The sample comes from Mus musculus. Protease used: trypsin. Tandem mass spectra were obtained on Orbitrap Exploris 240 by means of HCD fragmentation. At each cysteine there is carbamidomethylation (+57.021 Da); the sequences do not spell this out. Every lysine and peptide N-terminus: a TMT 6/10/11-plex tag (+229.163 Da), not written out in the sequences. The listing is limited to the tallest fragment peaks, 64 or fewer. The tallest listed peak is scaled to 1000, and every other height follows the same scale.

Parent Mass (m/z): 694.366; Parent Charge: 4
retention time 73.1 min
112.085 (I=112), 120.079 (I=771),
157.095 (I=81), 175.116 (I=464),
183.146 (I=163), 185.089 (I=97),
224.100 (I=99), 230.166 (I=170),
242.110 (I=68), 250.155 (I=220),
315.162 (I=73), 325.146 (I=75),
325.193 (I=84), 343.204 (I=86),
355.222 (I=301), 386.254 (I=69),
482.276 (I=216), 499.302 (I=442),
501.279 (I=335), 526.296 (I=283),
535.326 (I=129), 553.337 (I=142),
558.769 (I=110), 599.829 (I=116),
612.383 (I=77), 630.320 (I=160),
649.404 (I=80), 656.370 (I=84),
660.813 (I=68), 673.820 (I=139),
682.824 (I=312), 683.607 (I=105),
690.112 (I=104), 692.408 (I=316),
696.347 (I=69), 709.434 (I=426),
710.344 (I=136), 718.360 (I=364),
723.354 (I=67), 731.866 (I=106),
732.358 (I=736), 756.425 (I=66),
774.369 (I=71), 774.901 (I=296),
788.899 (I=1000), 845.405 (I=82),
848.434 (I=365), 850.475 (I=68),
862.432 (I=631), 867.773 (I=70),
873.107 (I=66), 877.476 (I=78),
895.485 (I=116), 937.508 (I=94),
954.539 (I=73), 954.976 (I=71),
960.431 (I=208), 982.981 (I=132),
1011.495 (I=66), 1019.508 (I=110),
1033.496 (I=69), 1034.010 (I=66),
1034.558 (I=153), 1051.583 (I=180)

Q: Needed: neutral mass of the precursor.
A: 2773.435 Da; that is (m/z − 1.00728) times 4.

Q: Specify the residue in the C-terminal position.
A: R = arginine.

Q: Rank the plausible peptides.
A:
  GVDESGADRFTVLFPSGTPLPARR [0.99]

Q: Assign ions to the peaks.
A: 175.116 y1; 499.302 y4; 250.155 y4²⁺; 612.383 y5; 709.434 y6; 355.222 y6²⁺; 954.539 y9; 1051.583 y10; 526.296 y10²⁺; 599.829 y11²⁺; 656.370 y12²⁺; 756.425 y14²⁺; 386.254 b2; 501.279 b3; 630.320 b4; 774.369 b6; 845.405 b7; 960.431 b8; 558.769 b9²⁺; 682.824 b11²⁺; 732.358 b12²⁺; 788.899 b13²⁺; 862.432 b14²⁺; 982.981 b17²⁺; 482.276 y4-NH3; 692.408 y6-NH3; 850.475 y8-NH3; 937.508 y9-NH3; 1034.558 y10-NH3; 673.820 b11-H2O²⁺; 723.354 b12-H2O²⁺; 690.112 prec-NH3⁴⁺; 157.095 PS-CO internal; 185.089 PS internal; 224.100 PSG-H2O internal; 242.110 PSG internal; 325.193 PAR internal; 535.326 PLPAR internal; 112.085 immonium R-NH3; 120.079 immonium F; 230.166 cleaved tag

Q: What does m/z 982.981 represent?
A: Peak at m/z 982.981, assigned b17²⁺: the first 17 residues (GVDESGADRFTVLFPSG), charge 2+.

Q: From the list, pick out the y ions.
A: y1, y4, y5, y6, y9, y10, y11, y12 and y14.

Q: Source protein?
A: Heat shock 70 kDa protein 14 (Hspa14, Q99M31), residues 403 to 426.

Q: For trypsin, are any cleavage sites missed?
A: Cleavage was missed after R9 and R23, for a total of 2.